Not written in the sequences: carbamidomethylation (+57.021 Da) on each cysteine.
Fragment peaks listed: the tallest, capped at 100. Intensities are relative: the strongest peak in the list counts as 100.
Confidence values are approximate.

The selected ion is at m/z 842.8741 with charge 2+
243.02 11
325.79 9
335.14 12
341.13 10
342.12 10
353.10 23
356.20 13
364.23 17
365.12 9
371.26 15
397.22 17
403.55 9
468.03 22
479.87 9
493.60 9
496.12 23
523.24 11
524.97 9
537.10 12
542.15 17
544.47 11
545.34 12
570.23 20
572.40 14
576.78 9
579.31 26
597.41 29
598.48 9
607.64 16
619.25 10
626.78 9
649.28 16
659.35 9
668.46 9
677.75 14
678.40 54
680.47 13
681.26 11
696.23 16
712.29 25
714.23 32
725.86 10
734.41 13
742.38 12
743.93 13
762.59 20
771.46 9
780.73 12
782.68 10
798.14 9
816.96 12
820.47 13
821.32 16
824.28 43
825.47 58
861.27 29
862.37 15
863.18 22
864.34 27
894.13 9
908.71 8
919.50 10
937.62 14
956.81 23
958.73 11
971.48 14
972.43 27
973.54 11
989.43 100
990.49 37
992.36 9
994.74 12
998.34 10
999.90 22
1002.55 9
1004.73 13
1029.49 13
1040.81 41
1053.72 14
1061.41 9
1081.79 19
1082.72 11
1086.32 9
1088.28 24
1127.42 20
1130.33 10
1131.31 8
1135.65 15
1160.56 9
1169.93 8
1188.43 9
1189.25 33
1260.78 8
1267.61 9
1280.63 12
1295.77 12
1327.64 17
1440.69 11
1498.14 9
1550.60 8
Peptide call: (-17.03)-QGMPVTVQFGDEAGHE (99%)
Modified residues: cyclisation to pyroglutamate on the N-terminus; Formula: C72H105N19O26S; Theoretical neutral mass: 1683.7199 Da; Share of listed intensity explained: 30%; Protein: UPF0194 membrane protein YbhG (ybhG, Q8X7Y9); Protein's organism: Escherichia coli; Precursor neutral mass: 1683.734 Da; Order not shown by the fragments: Q1-P4, G10-D11, E12-A13, G14-E16
Fragment assignments: y3 342.12; b4 397.22; b5 496.12; y5 542.15; b6-H2O 579.31; b7-H2O 678.40; b7 696.23; y7 714.23; b8 824.28; y8 861.27; y8 isotope 862.37; b9 971.48; y9 989.43; y9 isotope 990.49; y10 1088.28; y11 1189.25

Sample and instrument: The sample was sourced from Escherichia coli. The sample: material: cells. Peptides were produced with trypsin as the protease. The instrument was LTQ Orbitrap Elite, and the fragmentation method was CID. Fragment tolerance: 0.5 m/z.